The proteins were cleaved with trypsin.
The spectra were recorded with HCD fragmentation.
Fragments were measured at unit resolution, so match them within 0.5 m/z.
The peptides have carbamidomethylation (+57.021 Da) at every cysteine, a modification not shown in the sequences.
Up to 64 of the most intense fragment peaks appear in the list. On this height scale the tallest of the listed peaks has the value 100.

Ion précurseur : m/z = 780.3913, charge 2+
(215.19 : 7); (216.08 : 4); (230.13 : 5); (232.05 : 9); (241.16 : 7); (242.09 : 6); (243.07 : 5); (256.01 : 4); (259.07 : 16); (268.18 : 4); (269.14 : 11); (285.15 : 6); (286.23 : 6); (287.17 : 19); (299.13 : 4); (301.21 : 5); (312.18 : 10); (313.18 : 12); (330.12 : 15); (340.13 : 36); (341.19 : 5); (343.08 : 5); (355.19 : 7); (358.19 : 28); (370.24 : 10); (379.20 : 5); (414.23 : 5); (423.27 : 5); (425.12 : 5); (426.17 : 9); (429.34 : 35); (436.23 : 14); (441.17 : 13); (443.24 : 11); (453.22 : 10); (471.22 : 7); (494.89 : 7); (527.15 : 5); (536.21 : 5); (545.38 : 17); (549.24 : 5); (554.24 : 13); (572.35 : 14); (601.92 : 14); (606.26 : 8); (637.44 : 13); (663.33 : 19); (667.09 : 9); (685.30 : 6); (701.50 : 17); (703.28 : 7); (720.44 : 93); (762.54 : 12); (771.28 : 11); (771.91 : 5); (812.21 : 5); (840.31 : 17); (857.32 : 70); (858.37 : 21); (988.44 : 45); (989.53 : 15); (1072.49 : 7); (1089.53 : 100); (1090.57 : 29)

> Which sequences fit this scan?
{"GTGAAITMHGGGLGFGR": "confident"}

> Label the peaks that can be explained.
* 215.19 = y2-NH3
* 216.08 = b3
* 232.05 = y2
* 259.07 = a4
* 269.14 = b4-H2O
* 287.17 = b4
* 330.12 = a5
* 340.13 = b5-H2O
* 358.19 = b5
* 379.20 = y3
* 429.34 = y9++
* 436.23 = y4
* 443.24 = a6
* 453.22 = b6-H2O
* 471.22 = b6
* 494.89 = y10++
* 545.38 = y11++
* 549.24 = y5
* 554.24 = b7-H2O
* 572.35 = b7
* 601.92 = y12++
* 606.26 = y6
* 637.44 = y13++
* 663.33 = y7
* 685.30 = b8-H2O
* 701.50 = y15++
* 720.44 = y8
* 771.28 = precursor-H2O++
* 857.32 = y9
* 858.37 = y9 isotope
* 988.44 = y10
* 989.53 = y10 isotope
* 1072.49 = y11-NH3
* 1089.53 = y11
* 1090.57 = y11 isotope

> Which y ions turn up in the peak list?
y2, y3, y4, y5, y6, y7, y8, y9, y10, y11, y12, y13 and y15.